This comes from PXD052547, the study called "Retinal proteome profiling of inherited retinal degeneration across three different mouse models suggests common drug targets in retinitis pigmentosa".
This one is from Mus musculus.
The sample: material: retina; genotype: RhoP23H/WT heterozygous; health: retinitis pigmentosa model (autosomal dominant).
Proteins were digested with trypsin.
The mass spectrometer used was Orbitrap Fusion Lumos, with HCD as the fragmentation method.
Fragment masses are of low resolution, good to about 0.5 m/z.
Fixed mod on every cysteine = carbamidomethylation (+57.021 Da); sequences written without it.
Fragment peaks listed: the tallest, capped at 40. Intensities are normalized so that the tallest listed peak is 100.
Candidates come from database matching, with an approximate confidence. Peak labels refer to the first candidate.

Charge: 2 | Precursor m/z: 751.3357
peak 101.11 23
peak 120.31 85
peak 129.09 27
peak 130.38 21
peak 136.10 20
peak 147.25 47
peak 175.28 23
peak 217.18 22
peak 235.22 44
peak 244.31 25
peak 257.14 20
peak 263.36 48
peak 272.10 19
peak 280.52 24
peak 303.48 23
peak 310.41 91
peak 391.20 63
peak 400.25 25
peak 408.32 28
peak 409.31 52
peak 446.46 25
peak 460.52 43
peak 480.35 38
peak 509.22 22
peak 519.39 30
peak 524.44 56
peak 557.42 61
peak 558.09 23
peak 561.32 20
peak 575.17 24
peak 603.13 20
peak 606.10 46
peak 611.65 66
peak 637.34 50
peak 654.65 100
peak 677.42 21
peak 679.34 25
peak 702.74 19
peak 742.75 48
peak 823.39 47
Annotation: 310.41: y2; 391.20: b3; 524.44: y4; 409.31: y3; 637.34: y5; 742.75: precursor-H2O++; 263.36: b2; 823.39: y7; 147.25: y1; 235.22: a2; 519.39: b4; 129.09: y1-H2O; 679.34: b5; 136.10: imm(Y)
Ranked matches:
1) FDQQCGELDVYK: 99%
Modifications: only the fixed ones; Precursor mass error: +0.9 ppm; Protein match: Guanylate cyclase soluble subunit alpha-1 (Gucy1a1, Q9ERL9); Residues: 513-524; Order not fixed by the main ion series: F1-D2, G6-E7